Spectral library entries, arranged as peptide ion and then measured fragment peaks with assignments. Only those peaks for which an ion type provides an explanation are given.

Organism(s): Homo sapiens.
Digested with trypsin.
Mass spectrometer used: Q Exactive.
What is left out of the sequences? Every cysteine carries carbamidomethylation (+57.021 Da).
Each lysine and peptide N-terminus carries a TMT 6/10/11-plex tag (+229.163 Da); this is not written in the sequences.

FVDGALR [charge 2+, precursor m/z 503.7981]
112.087	8	imm(R-NH3)
120.081	10	imm(F)
158.092	21	y1-NH3
175.119	68	y1
230.170	56	intact tag
244.092	7	int(DGA)
271.176	22	y2-NH3
272.124	3	int(VDG)
288.203	6	y2
349.243	17	a1
377.238	27	b1
399.235	7	y4-NH3
416.262	100	y4
448.312	5	a2
476.307	14	b2
514.263	3	y5-NH3
531.287	8	y5
591.334	46	b3
630.356	14	y6
648.355	55	b4
691.397	38	a5
719.392	60	b5
804.478	4	a6
832.472	7	b6
Match confidence: confident

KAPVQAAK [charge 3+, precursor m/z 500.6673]
230.170	100	intact tag
325.187	4	int(PVQ)
376.275	40	y1
378.262	10	b3^2+
396.223	4	int(APVQ)
429.302	9	y2-H2O
447.313	23	y2
518.349	21	y3
527.345	5	b6^2+
559.433	36	a1
562.862	4	b7^2+
587.427	35	b1
628.397	6	y4-H2O
630.470	40	a2
646.408	18	y4
658.465	40	b2
727.522	6	a3
745.476	7	y5
826.592	43	a4
854.586	15	b4
913.567	9	y7
954.650	13	a5
982.643	29	b5
Match confidence: confident

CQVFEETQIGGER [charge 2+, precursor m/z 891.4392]
101.071	9	imm(Q)
112.087	7	imm(R-NH3)
120.081	14	imm(F)
158.092	14	y1-NH3
175.119	36	y1
228.133	7	int(QV)
230.113	17	int(TQ)
230.170	100	intact tag
277.119	17	int(FE)
362.206	29	a1
390.201	52	b1
401.177	16	y4-NH3
418.205	13	y4
490.265	22	a2
518.259	58	b2
531.287	19	y5
589.333	28	a3
617.328	54	b3
736.398	9	a4
760.396	27	y7
764.393	27	b4
865.446	11	a5
889.436	18	y8
893.439	40	b5
994.489	10	a6
1022.479	20	b6
1105.518	10	b7-H2O
1123.524	9	b7
1165.546	31	y10
1251.582	8	b8
1264.613	12	y11
1392.682	13	y12
Match confidence: confident